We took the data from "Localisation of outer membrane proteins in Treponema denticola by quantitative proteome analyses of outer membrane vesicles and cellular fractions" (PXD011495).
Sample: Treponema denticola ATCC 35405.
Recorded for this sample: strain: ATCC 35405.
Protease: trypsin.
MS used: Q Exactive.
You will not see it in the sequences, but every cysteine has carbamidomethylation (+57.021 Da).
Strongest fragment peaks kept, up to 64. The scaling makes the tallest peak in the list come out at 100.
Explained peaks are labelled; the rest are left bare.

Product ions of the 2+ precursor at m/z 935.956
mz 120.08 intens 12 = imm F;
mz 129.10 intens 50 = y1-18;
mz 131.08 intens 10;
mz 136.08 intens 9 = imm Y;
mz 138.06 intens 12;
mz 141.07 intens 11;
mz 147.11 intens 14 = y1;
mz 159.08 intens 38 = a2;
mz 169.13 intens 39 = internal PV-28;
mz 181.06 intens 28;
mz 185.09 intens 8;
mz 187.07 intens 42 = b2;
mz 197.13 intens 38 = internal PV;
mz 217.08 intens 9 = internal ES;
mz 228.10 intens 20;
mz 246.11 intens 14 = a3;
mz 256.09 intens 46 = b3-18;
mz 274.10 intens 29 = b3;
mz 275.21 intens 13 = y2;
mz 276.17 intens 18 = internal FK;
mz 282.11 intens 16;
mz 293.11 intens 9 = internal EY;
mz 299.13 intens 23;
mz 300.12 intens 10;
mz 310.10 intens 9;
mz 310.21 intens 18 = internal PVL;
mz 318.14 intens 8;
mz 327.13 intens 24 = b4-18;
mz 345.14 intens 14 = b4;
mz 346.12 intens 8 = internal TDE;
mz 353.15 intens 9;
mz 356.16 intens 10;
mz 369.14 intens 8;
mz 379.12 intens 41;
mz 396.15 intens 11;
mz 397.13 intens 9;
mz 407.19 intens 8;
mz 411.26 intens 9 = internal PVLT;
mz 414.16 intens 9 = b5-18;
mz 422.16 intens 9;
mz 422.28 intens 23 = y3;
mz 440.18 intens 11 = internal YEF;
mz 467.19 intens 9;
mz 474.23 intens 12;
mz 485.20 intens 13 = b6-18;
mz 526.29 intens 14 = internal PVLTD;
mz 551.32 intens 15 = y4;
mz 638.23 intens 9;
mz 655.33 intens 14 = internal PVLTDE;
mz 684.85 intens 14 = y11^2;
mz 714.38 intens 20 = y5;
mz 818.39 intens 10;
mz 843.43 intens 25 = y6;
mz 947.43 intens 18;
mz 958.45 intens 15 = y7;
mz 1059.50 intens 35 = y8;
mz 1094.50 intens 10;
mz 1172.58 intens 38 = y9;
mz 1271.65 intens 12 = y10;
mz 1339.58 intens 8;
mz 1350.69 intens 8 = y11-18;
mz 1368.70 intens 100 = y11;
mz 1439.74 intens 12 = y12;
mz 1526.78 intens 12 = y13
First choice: GESASAPVLTDEYEFKK 99%
PTMs: none
Formula: C83H127N19O30
Calculated monoisotopic mass: 1869.8996 Da
Matched intensity: 71%
Cleavages seen: 15 of 16
Measured neutral mass: 1869.897 Da
Stretches of unproven order: G1-E2